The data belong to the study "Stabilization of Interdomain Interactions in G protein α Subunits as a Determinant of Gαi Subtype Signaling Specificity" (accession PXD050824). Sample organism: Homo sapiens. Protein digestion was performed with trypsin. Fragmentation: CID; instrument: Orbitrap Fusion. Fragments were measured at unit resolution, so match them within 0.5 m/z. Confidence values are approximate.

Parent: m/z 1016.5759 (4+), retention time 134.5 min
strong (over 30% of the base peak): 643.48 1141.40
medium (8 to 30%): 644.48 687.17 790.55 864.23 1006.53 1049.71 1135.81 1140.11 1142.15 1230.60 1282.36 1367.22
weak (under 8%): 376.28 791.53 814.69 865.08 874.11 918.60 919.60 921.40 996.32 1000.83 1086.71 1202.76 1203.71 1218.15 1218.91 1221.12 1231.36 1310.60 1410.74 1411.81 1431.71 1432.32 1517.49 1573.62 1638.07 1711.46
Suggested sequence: (+229.16)-GSLGATGEIK(+229.16)GPTVGGGLPGIGVQGLEGNLQM(+15.99)PGIK(+229.16)
Match probability: 90%
Modified residues: a TMT 6/10/11-plex tag on the N-terminus, a TMT 6/10/11-plex tag on K10, oxidation on M32 and a TMT 6/10/11-plex tag on K36
Formula: C170[13C]12H307N44[15N]3O54S
Explained intensity: 42%
Protein: Neuroblast differentiation-associated protein AHNAK (AHNAK, Q09666)
Species: Homo sapiens
Measured neutral mass: 4062.274 Da
Fragment matches: y1 = 376.28; y4 = 643.48; y4 iso1 = 644.48; b10²⁺ = 687.17; y5 = 790.55; y5 iso1 = 791.53; b13²⁺ = 814.69; b14²⁺ = 864.23; y6 = 918.60; y6 iso1 = 919.60; b16²⁺ = 921.40; b18²⁺ = 1006.53; b21²⁺ = 1140.11; y9 = 1202.76; y9 iso1 = 1203.71; b25²⁺ = 1310.60; b26²⁺ = 1367.22; b27²⁺ = 1431.71; b30²⁺ = 1573.62